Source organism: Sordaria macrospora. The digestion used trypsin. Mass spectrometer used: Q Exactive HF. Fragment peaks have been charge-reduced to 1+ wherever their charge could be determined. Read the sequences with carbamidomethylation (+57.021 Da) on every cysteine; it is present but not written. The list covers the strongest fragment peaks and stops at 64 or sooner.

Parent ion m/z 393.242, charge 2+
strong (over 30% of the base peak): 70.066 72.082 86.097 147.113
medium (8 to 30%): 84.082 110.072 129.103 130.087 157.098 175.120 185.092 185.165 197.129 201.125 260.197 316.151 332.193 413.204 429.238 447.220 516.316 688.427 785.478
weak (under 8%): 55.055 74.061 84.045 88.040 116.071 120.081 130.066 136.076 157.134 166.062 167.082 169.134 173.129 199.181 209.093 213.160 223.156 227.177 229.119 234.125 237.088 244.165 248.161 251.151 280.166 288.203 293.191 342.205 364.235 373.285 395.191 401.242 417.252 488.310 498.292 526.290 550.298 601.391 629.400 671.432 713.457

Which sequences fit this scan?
{"PSLDIIK": "confident, 99%"}

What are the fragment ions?
86.097: L/I immonium; 70.066: P immonium; 147.113: y1; 129.103: y1-H2O; 413.204: b4; 688.427: y6; 130.087: y1-NH3; 785.478: precursor; 316.151: SLD internal; 157.098: a2; 84.082: K-NH3 immonium; 260.197: y2; 201.125: SL internal; 185.092: b2; 429.238: SLDI internal; 601.391: y5; 498.292: a5; 488.310: y4; 526.290: b5; 342.205: LDI internal; 229.119: LD internal; 173.129: SL-CO internal; 373.285: y3; 199.181: II-CO internal; 280.166: b3-H2O; 395.191: b4-H2O; 88.040: D immonium; 167.082: b2-H2O; 227.177: II internal

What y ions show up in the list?
y1, y2, y3, y4, y5 and y6.

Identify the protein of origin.
Biotin carboxylase (SMACR_09567, A0A8S8ZG96), residues 1061 to 1067 (shared; other genes: 1).